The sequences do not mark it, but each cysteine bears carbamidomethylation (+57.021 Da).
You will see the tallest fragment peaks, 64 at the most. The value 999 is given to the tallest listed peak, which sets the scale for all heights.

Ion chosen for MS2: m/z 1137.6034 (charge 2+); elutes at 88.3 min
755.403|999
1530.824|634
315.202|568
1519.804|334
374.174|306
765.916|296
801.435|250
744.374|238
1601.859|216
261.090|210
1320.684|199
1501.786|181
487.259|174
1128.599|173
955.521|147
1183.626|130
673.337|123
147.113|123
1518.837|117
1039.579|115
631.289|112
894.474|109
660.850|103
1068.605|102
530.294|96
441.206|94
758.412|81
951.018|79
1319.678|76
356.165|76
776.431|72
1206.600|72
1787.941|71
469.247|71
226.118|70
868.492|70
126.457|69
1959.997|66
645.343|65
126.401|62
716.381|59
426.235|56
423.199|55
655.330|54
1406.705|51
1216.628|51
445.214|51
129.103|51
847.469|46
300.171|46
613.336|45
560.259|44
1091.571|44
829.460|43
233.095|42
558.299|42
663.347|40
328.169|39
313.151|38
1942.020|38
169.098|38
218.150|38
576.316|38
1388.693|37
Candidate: EMILWAPIHDISIPQSQPAK [high, 99%]
Modifications: none | Calculated mass: 2273.1878 Da | Precursor mass error: +1.9 ppm | Share of listed intensity explained: 87% | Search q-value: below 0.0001 | Neutral mass: 2273.192 Da | Stretches of unproven order: E1-M2, P7-I8, P14-Q15, S16-Q17
Fragment assignments: y1 at 147.11; y2 at 218.15; y3 at 315.20; y5 at 530.29; y7 at 755.40; y8 at 868.49; y9 at 955.52; y10 at 1068.61; y11 at 1183.63; y12 at 1320.68; y12(2+) at 660.85; y14 at 1530.82; y14(2+) at 765.92; y15 at 1601.86; y15(2+) at 801.44; y16 at 1787.94; y16(2+) at 894.47; y17(2+) at 951.02; b2 at 261.09; b3 at 374.17; b4 at 487.26; b5 at 673.34; b6 at 744.37; b9 at 1091.57; b10 at 1206.60; b11 at 1319.68; b12 at 1406.71; b13 at 1519.80; b17 at 1960.00; y1-H2O at 129.10; y4-NH3 at 426.24; b3-H2O at 356.17; b4-H2O at 469.25; b5-H2O at 655.33; b12-H2O at 1388.69; b13-H2O at 1501.79; a2 at 233.10; a5 at 645.34; a6 at 716.38; p-H2O(2+) at 1128.60; int AP at 169.10; int PQ at 226.12; int LW at 300.17; int PQS at 313.15; int PQSQ at 441.21; int PIHDI at 576.32; int PIHDIS at 663.35

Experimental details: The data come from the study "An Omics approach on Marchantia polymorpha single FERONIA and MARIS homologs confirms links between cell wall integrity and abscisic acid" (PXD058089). The specimen is from Marchantia polymorpha. Sample conditions: run type: fraction series; material: thallus with rhizoids; pooled conditions: Tak-1, Tak-2, Mpfer-1, Mpmri-1; extract: strong cation exchange fractionation; fraction: SCX fraction 8. The digest was prepared with trypsin. MS instrument: Q Exactive Plus | fragmentation: HCD.